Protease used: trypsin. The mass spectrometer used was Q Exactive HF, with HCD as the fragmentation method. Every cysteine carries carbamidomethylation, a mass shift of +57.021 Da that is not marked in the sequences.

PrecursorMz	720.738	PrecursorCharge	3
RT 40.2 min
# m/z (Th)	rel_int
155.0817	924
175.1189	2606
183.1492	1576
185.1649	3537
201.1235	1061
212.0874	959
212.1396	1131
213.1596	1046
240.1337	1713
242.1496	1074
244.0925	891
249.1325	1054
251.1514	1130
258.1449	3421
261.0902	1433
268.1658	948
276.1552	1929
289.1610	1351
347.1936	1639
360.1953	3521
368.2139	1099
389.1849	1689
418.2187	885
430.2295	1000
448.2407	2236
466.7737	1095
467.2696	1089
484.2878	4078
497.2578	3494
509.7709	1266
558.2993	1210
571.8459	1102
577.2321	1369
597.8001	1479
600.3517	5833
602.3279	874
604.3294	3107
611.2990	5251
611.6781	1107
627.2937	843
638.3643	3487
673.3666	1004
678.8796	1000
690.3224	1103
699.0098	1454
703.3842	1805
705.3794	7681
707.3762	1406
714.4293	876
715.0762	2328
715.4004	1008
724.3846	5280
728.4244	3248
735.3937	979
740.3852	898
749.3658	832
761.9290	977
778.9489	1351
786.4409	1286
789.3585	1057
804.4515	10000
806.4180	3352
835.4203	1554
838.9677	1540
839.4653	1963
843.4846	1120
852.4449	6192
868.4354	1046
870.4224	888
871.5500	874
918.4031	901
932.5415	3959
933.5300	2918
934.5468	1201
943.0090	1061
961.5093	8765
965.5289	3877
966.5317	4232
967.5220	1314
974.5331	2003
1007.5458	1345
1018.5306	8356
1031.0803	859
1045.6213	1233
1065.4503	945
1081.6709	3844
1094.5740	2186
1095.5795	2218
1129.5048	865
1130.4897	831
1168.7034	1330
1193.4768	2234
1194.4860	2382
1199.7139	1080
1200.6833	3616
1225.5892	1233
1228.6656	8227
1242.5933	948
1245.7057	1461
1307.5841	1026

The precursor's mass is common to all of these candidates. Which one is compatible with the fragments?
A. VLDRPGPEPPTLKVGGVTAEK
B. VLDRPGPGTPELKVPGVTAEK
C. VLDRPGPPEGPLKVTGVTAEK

The answer is VLDRPGPPEGPLKVTGVTAEK, option C. For the b and y ions, the match counts are 17 for A, 14 for B and 29 for C.

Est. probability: 99%
Annotated peaks: {"y8": 804.45, "b9": 961.51, "b10": 1018.53, "b12": 1228.67, "y7": 705.38, "y12 2+": 600.35, "b4": 484.29, "y9": 932.54, "y19-H2O 2+": 965.53, "a12": 1200.68, "a2": 185.16, "b6": 638.36, "y2-H2O": 258.14, "b14 2+": 728.42, "y6": 604.33, "parent-NH3 3+": 715.08, "y4": 448.24, "y19 2+": 974.53, "y17 2+ isotope": 839.47, "y2": 276.16, "y3": 347.19, "y17 2+": 838.97, "b15 2+": 778.95, "b20 2+": 1007.55, "y8-H2O": 786.44, "b10 2+": 509.77, "y10": 1045.62, "b11 2+": 558.30, "y18 3+": 611.68, "y11 2+": 571.85, "b7 2+": 368.21, "y9 2+": 466.77, "b4-NH3": 467.27, "y12": 1199.71, "internal VT": 201.12, "b2": 213.16, "y4-H2O": 430.23, "b13 2+": 678.88, "y15 2+": 761.93, "internal GPL": 268.17, "internal PG": 155.08, "y20 2+": 1031.08}
Likely interfering peptide: KMEGDLNEM[Oxidation]EIQLNHANR/3 at m/z 720.01, with y1 175.12, y2 289.16, b3 389.18, y4 497.26, y5 611.30, y6 724.38, y7 852.44, y9 1094.57, b10 1193.48